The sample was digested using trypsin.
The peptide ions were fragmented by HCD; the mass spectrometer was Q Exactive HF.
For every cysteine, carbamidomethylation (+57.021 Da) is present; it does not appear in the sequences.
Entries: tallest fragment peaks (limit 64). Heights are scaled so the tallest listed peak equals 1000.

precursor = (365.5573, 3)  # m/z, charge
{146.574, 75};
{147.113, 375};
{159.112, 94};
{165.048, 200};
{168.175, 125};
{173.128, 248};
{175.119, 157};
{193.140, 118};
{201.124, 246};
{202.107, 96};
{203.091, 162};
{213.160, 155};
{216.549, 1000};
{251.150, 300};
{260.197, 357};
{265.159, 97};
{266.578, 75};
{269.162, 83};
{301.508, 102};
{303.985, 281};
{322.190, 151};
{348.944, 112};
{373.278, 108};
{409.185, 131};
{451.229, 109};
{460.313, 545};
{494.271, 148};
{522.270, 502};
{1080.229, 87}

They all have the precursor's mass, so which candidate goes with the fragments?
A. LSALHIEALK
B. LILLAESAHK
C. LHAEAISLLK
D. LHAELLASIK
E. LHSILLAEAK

C. Ion matches (b and y): 3 for A, 1 for B, 8 for C, 5 for D and 2 for E.

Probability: 0.99
What each peak is: 460.313: y4 | 522.270: b5 | 147.113: y1 | 260.197: y2 | 251.150: b2 | 322.190: b3 | 494.271: a5 | 409.185: int HAEA | 451.229: b4 | 373.278: y3